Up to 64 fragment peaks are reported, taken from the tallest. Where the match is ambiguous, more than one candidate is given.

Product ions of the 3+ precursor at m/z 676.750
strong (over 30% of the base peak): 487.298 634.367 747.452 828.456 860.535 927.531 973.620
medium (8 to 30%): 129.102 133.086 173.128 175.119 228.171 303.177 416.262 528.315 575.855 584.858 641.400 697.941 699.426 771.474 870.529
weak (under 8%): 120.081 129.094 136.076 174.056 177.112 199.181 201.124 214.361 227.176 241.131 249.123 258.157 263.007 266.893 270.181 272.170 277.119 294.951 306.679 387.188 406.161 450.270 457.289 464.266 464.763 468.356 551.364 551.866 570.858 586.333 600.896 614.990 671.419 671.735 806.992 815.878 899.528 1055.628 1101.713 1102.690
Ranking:
1. TRAKEIEVKLLLFAIQR 99%
Modified residues: none
Explained intensity: 84%
Protein match: Vacuolar protein sorting-associated protein 53 homolog (VPS53, Q5VIR6)
Location: 334-350
Organism: Homo sapiens
Observed mass: 2027.228 Da
Order not shown by the fragments: T1-R2, A3-K4, I6-E7
Peak annotations: {"120.081": "imm F", "175.119": "y1", "199.181": "int. LL-CO", "227.176": "int. LL", "228.171": "int. VK", "241.131": "b2-NH3", "258.157": "b2", "303.177": "y2", "416.262": "y3", "457.289": "b4", "464.266": "b8 2+", "468.356": "int. KLLL", "487.298": "y4", "528.315": "b9 2+", "551.364": "y9 2+", "551.866": "y9 2+ 13C", "575.855": "b10-H2O 2+", "584.858": "b10 2+", "586.333": "b5", "600.896": "y10 2+", "634.367": "y5", "641.400": "b11 2+", "697.941": "b12 2+", "747.452": "y6", "771.474": "b13 2+", "806.992": "b14 2+", "828.456": "b7", "860.535": "y7", "899.528": "a8", "927.531": "b8", "973.620": "y8", "1055.628": "b9", "1101.713": "y9"}

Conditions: The biological material was derived from Homo sapiens. Protease used: trypsin. MS/MS fragmentation: HCD.